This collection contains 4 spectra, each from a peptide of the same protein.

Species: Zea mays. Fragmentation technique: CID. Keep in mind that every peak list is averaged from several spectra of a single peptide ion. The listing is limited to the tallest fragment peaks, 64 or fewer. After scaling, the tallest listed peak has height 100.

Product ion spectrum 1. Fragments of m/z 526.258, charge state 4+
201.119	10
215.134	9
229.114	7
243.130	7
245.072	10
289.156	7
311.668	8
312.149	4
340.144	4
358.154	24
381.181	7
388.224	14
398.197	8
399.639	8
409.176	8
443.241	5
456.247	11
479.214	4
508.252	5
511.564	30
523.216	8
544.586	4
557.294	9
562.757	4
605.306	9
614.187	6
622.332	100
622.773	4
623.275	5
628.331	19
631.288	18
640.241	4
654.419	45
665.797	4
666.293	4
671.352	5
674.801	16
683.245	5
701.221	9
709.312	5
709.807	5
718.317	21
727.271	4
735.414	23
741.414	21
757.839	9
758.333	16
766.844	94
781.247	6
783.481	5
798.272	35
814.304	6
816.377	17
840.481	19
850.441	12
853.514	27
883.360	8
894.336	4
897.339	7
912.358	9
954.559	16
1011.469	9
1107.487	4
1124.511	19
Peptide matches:
1. LEDIVPSSHNC(+57.02)DIPHVNR: 99%
Labelled peaks:
| m/z | ion |
|---|---|
| 622.332 | y5 |
| 766.844 | y13++ |
| 511.564 | y13+++ |
| 358.154 | b3 |
| 735.414 | y6 |
| 718.317 | y12++ |
| 1124.511 | y9 |
| 631.288 | y10++ |
| 816.377 | y14++ |
| 674.801 | y11++ |
| 758.333 | y13-NH3++ |
| 388.224 | y3 |
| 850.441 | y7 |
| 245.072 | int(ED) |
| 201.119 | int(DI-CO) |
| 215.134 | a2 |
| 605.306 | y5-NH3 |
| 757.839 | y13-H2O++ |
| 523.216 | int(PSSHN) |
| 311.668 | y5++ |
| 409.176 | int(PSSH) |
| 229.114 | int(DI) |
| 289.156 | y2 |
| 243.130 | b2 |
| 709.807 | y12-NH3++ |
| 683.245 | int(PSSHNC(+57.02)) |
| 508.252 | y4-NH3 |
| 709.312 | y12-H2O++ |
| 623.275 | y10-NH3++ isotope |
| 544.586 | y14+++ |
| 479.214 | y12+++ |
| 562.757 | y9++ |
| 340.144 | b3-H2O |
| 666.293 | y11-NH3++ |
| 622.773 | y10-NH3++ |
| 665.797 | y11-H2O++ |
| 1107.487 | y9-NH3 |

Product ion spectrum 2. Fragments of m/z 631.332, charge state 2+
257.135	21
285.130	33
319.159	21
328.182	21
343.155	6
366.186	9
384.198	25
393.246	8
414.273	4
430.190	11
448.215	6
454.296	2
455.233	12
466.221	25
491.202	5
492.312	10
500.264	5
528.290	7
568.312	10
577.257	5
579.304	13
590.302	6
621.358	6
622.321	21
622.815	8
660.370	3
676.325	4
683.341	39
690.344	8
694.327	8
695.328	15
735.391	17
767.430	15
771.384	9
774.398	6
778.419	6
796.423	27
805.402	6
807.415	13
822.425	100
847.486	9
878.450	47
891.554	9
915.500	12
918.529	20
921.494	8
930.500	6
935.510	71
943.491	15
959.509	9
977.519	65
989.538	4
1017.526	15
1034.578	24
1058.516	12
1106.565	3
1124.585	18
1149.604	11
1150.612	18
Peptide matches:
1. HFVAIDIFN(+0.98)GK: 99%
Labelled peaks:
| m/z | ion |
|---|---|
| 977.519 | y9 |
| 878.450 | y8 |
| 683.341 | b6 |
| 285.130 | b2 |
| 796.423 | b7 |
| 466.221 | y4 |
| 384.198 | b3 |
| 257.135 | a2 |
| 622.321 | prec-H2O++ |
| 319.159 | y3 |
| 1124.585 | y10 |
| 943.491 | b8 |
| 807.415 | y7 |
| 579.304 | y5 |
| 1058.516 | b9 |
| 915.500 | a8 |
| 455.233 | b4 |
| 568.312 | b5 |
| 959.509 | y9-H2O |
| 366.186 | b3-H2O |
| 694.327 | y6 |
| 622.815 | prec-NH3++ |
| 448.215 | y4-H2O |
| 778.419 | b7-H2O |
| 491.202 | int(DIFN(+0.98)) |
| 676.325 | y6-H2O |
| 1106.565 | y10-H2O |

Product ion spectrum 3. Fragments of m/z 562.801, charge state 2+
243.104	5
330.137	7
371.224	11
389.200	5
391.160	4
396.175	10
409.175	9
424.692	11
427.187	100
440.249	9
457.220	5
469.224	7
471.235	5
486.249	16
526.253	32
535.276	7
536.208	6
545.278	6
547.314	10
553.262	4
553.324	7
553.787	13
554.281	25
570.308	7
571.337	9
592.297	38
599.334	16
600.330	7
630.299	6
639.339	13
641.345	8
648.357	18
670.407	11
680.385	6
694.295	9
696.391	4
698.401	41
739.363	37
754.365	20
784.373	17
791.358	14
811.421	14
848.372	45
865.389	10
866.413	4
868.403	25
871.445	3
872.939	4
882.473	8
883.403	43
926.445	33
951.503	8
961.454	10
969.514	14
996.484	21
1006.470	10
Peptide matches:
1. KLEDIVPSSH: 99%
Labelled peaks:
| m/z | ion |
|---|---|
| 427.187 | y4 |
| 883.403 | y8 |
| 698.401 | b6 |
| 526.253 | y5 |
| 554.281 | prec-NH3++ |
| 996.484 | y9 |
| 754.365 | y7 |
| 486.249 | b4 |
| 599.334 | b5 |
| 969.514 | b9 |
| 553.787 | prec-H2O++ |
| 639.339 | y6 |
| 371.224 | b3 |
| 670.407 | a6 |
| 865.389 | y8-H2O |
| 571.337 | a5 |
| 409.175 | y4-H2O |
| 882.473 | b8 |
| 951.503 | b9-H2O |
| 469.224 | b4-NH3 |
| 600.330 | b5 isotope |
| 330.137 | y3 |
| 680.385 | b6-H2O |
| 457.220 | int(EDIV) |
| 243.104 | y2 |
| 471.235 | int(LEDI) |

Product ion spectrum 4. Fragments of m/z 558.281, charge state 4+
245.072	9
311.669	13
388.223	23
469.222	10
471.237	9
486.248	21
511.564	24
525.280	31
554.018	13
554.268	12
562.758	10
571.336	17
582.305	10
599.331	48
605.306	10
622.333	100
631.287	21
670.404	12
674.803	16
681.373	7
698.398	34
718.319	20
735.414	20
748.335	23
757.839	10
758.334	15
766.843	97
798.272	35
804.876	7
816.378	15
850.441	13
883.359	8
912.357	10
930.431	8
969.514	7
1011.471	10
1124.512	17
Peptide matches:
1. KLEDIVPSSHNC(+57.02)DIPHVNR: 99%
Labelled peaks:
| m/z | ion |
|---|---|
| 622.333 | y5 |
| 766.843 | y13++ |
| 599.331 | b5 |
| 698.398 | b6 |
| 525.280 | y4 |
| 511.564 | y13+++ |
| 388.223 | y3 |
| 748.335 | b13++ |
| 486.248 | b4 |
| 631.287 | y10++ |
| 735.414 | y6 |
| 718.319 | y12++ |
| 571.336 | a5 |
| 1124.512 | y9 |
| 674.803 | y11++ |
| 816.378 | y14++ |
| 758.334 | y13-NH3++ |
| 311.669 | y5++ |
| 850.441 | y7 |
| 554.018 | prec-NH3++++ |
| 670.404 | a6 |
| 554.268 | prec-NH3++++ isotope |
| 582.305 | b5-NH3 |
| 605.306 | y5-NH3 |
| 757.839 | y13-H2O++ |
| 562.758 | y9++ |
| 469.222 | b4-NH3 |
| 245.072 | int(ED) |
| 471.237 | int(LEDI) |
| 930.431 | y16++ |
| 804.876 | b14++ |
| 681.373 | b6-NH3 |
| 969.514 | b9 |

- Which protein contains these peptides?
  Eukaryotic translation initiation factor 5A (TIF5A, P80639).

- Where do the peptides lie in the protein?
  HFVAIDIFNGK (60-70), KLEDIVPSSH (71-80), KLEDIVPSSHNCDIPHVNR (71-89), LEDIVPSSHNCDIPHVNR (72-89).

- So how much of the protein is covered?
  19% coverage, from 30 of 160 residues.